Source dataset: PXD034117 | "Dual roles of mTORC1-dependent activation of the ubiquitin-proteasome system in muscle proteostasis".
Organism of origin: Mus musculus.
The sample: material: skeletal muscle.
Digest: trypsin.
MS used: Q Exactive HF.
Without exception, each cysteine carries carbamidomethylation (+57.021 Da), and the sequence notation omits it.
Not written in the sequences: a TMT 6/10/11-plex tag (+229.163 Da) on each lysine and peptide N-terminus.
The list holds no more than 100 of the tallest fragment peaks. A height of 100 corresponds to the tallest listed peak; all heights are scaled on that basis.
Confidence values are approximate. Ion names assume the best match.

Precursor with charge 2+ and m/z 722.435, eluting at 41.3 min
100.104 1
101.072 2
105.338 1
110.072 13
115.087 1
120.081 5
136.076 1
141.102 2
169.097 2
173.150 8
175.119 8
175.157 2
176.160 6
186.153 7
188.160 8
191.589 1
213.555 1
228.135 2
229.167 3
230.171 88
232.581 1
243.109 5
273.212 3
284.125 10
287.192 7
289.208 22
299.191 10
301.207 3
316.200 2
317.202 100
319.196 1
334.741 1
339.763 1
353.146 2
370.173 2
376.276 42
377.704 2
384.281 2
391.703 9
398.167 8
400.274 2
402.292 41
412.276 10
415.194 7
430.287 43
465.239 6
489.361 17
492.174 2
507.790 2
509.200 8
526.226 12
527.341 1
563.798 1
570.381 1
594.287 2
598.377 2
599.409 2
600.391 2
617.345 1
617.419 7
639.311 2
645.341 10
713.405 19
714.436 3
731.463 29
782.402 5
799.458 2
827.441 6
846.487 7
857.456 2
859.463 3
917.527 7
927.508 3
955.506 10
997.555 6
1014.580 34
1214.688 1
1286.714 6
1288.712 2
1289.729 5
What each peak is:
* 101.072 = immonium Q
* 141.102 = internal PA-28
* 169.097 = internal PA
* 230.171 = cleaved tag
* 243.109 = internal NQ
* 284.125 = internal PAD
* 289.208 = a1
* 317.202 = b1
* 376.276 = y1
* 398.167 = internal PADN
* 402.292 = a2
* 412.276 = b2-18
* 430.287 = b2
* 489.361 = y2
* 507.790 = y7(2+)
* 526.226 = internal PADNQ
* 527.341 = b3
* 570.381 = a4
* 598.377 = b4
* 599.409 = y3-18
* 600.391 = y3-17
* 617.419 = y3
* 639.311 = internal PADNQI
* 713.405 = b5
* 714.436 = y4-17
* 731.463 = y4
* 799.458 = a6
* 827.441 = b6
* 846.487 = y5
* 917.527 = y6
* 927.508 = a7
* 955.506 = b7
* 997.555 = y7-17
* 1014.580 = y7
Candidate peptides:
- SIPADNQIK (near certain, 99%)
Chemical formula: C58[13C]8H112N14[15N]2O19
Calculated mass: 1442.8499 Da
Explained intensity: 75%
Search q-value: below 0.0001
Protein match: NAD(P)H dehydrogenase [quinone] 1 (Nqo1, Q64669)
Observed mass: 1442.855 Da
Order taken from the database: none